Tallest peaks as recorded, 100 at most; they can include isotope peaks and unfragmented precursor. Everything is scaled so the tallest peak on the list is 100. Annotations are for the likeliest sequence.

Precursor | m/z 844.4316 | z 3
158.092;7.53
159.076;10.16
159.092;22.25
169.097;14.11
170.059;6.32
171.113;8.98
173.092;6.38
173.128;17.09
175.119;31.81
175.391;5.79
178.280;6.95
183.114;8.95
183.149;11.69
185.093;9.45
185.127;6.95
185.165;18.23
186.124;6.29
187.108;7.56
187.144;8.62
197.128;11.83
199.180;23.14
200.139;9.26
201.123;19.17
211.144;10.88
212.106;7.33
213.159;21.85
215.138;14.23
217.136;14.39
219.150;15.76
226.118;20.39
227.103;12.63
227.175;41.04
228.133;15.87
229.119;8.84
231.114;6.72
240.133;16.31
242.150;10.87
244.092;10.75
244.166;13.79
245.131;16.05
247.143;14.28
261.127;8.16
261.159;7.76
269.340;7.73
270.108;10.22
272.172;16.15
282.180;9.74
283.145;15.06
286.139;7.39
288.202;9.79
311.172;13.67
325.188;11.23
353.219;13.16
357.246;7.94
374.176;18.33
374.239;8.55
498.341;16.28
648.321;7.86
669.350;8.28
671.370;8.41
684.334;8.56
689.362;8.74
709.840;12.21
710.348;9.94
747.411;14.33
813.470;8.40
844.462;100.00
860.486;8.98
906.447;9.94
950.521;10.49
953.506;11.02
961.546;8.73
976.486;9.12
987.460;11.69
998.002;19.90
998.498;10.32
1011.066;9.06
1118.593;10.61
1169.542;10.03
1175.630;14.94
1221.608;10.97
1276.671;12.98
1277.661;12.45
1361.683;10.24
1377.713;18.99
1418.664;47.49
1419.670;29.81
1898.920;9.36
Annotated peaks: y1 +R = 175.119 | y2 +I = 288.202 | y4 +PL = 498.341 | y6 +WE = 813.470 | y7 +H = 950.521 | y9 +PA = 1118.593 | y10 +G = 1175.630 | y11 +T = 1276.671 | y12 +T = 1377.713 | y12++ = 689.362 | y18++ = 998.002 | b2 +LL = 227.175 | b3 +F = 374.239 | y1-NH3 = 158.092 | a2 = 199.180 | int PGA = 226.118 | immonium W = 159.092 | y18++ iso1 = 998.498
Proposed sequence: LLFYPGAFNMTTGPAHWEPLIR - 99%
PTMs: none
Chemical formula: C121H175N29O29S
Precursor error: -4.0 ppm
Explained intensity: 24%
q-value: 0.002
Observed mass: 2530.273 Da
Stretches of unproven order: P5-M10, P14-A15, W17-E18, P19-L20

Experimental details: Experimental condition: organism: Meandrina meandrites; material: coral nubbin (tissue with skeleton). Digest: trypsin. The spectra were recorded on Orbitrap Fusion Lumos.